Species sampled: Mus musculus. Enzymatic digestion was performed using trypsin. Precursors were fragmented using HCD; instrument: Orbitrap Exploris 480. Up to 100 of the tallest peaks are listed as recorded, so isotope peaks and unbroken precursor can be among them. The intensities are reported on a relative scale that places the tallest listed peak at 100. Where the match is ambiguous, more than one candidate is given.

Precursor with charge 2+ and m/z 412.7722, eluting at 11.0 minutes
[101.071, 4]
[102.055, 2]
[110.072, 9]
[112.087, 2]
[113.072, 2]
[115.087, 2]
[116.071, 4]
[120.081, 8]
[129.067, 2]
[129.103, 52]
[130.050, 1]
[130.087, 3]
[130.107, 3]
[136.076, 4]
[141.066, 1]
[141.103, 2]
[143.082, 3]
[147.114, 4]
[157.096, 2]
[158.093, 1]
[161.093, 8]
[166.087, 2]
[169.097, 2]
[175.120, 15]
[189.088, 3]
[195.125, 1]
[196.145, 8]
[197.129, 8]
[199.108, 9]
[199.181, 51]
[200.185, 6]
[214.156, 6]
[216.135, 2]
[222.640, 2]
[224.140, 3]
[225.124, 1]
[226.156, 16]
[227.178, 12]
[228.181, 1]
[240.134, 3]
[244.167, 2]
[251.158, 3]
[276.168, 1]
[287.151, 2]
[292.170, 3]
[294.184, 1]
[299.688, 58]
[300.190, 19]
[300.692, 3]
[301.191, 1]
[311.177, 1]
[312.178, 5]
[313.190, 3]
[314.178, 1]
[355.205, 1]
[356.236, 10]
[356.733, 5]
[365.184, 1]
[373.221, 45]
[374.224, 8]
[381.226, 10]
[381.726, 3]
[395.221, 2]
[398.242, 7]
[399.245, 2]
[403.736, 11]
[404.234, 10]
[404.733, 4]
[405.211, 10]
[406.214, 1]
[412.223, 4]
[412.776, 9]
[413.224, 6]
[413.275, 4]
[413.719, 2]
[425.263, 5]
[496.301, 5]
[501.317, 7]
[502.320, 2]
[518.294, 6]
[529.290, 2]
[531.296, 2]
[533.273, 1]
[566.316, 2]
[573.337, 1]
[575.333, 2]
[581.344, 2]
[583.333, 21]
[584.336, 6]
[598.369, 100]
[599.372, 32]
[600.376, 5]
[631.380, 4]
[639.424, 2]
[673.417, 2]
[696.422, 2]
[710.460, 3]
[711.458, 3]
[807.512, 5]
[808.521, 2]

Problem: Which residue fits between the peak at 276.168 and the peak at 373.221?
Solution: The interval measures 97.053 and matches proline (P), residue mass 97.053.

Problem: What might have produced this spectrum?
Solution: ILPKPTR
Probability correct: 99%

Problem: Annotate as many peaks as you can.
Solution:
112.087	immonium R-17
158.093	y1-17
175.120	y1
199.108	internal PT
199.181	a2
200.185	a2 iso1
226.156	internal PK
227.178	b2
228.181	b2 iso1
276.168	y2
299.688	y5^2
300.190	y5^2 iso1
300.692	y5^2 iso2
373.221	y3
374.224	y3 iso1
412.776	prec^2
413.275	prec^2 iso1
501.317	y4
502.320	y4 iso1
581.344	y5-17
598.369	y5
599.372	y5 iso1
600.376	y5 iso2
711.458	y6
Likely also present: TSPSKPSSAPALKPGPK (4+), giving y1 147.114, b2 189.088, y2 244.167, y3 301.191, y4 398.242, y6 639.424, y7 710.460, y8 807.512